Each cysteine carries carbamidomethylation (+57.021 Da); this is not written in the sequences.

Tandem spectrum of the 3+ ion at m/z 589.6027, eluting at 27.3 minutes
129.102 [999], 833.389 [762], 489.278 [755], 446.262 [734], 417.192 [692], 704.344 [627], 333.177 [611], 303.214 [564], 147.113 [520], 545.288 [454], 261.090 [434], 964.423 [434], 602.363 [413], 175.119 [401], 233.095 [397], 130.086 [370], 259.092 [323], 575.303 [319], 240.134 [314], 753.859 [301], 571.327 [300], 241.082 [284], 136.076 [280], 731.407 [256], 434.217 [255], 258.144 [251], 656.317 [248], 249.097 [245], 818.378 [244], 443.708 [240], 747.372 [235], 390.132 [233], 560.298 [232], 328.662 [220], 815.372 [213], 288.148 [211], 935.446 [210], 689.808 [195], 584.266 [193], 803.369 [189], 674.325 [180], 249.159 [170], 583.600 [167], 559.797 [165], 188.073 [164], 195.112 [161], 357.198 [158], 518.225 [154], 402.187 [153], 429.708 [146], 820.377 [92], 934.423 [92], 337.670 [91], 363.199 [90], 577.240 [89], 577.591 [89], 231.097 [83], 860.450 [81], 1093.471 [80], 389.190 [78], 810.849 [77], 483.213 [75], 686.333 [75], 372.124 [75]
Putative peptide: RMEKEEMEEELGEK
Conf.: 99%
PTMs: none
Molecular formula: C71H119N19O29S2
Calculated monoisotopic mass: 1765.7863 Da
Explained intensity: 60%
Protein match: Cingulin (CGN, Q9P2M7)
Species: Homo sapiens
Neutral mass: 1765.786 Da
Stretches of unproven order: R1-M2, G12-E13
Peak annotations:
* 129.102 = y1-H2O
* 130.086 = y1-NH3
* 147.113 = y1
* 231.097 = int. EE-CO
* 233.095 = int. ME-CO
* 241.082 = int. EE-H2O
* 258.144 = y2-H2O
* 259.092 = int. EE
* 261.090 = int. ME
* 288.148 = b2
* 328.662 = b5-H2O++
* 333.177 = y3
* 337.670 = b5++
* 372.124 = int. EEM-H2O
* 389.190 = a3
* 390.132 = int. EEM
* 402.187 = b6++
* 417.192 = b3
* 446.262 = y4
* 518.225 = int. MEKE
* 545.288 = b4
* 575.303 = y5
* 583.600 = parent-H2O+++
* 656.317 = b5-H2O
* 674.325 = b5
* 686.333 = y6-H2O
* 704.344 = y6
* 803.369 = b6
* 810.849 = b13++
* 815.372 = y7-H2O
* 833.389 = y7
* 934.423 = b7
* 964.423 = y8
* 1093.471 = y9

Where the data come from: Material from Homo sapiens was analysed. Fragmentation used: HCD.